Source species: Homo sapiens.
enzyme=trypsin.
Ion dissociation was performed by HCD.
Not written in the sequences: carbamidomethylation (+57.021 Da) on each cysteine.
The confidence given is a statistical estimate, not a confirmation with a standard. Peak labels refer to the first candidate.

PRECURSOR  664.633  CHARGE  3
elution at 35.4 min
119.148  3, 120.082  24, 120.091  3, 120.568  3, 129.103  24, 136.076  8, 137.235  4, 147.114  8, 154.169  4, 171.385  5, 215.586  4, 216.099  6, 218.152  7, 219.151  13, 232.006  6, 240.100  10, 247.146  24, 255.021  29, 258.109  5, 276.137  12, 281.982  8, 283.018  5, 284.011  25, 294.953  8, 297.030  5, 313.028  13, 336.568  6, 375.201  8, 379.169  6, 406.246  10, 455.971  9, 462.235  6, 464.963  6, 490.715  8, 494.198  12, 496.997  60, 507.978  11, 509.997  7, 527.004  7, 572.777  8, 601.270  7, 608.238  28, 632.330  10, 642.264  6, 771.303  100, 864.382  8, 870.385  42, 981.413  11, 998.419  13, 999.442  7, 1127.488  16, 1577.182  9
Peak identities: 147.114 is y1, 218.152 is y2, 608.238 is y5, 771.303 is y6, 870.385 is y7, 998.419 is y8, 1127.488 is y9, 247.146 is b2, 375.201 is b3, 462.235 is b4, 129.103 is y1-H2O, 981.413 is y8-NH3, 490.715 is y8-H2O^2+, 864.382 is y15-H2O^2+, 219.151 is a2, 120.082 is Imm-F, 136.076 is Imm-Y
Candidate: VFQSSTSQEQVYN(deam)DCAK 0.99
Modifications: deamidation on N13; Calculated mass: 1990.8578 Da; Intensity explained: 51%; Bonds covered: 10 of 16; Observed mass: 1990.877 Da; Residues the ladder does not order: V1-F2, S5-Q8, N13-C15